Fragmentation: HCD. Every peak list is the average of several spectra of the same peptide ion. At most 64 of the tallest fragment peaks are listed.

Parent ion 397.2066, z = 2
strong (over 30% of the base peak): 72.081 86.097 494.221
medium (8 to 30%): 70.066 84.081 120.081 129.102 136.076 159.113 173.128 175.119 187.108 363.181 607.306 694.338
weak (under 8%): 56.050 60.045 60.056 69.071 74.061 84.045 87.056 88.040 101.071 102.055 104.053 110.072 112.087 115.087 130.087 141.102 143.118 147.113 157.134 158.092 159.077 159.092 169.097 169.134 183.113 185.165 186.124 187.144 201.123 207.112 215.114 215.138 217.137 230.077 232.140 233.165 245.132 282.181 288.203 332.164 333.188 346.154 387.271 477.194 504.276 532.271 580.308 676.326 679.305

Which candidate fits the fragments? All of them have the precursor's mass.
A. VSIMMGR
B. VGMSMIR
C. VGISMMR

Answer: A
Tally of matched b and y ions: 7 for A, 3 for B and 2 for C.

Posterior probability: 99%
Fragment ions:
175.119  y1
232.140  y2
363.181  y3
494.221  y4
607.306  y5
694.338  y6
187.108  b2
158.092  y1-NH3
215.114  y2-NH3
346.154  y3-NH3
477.194  y4-NH3
676.326  y6-H2O
169.097  b2-H2O
282.181  b3-H2O
159.113  a2
173.128  SI-CO internal
183.113  SI-H2O internal
201.123  SI internal
217.137  IM-CO internal
245.132  IM internal
332.164  SIM internal
60.045  immonium S
72.081  immonium V
86.097  immonium L/I
104.053  immonium M
112.087  immonium R-NH3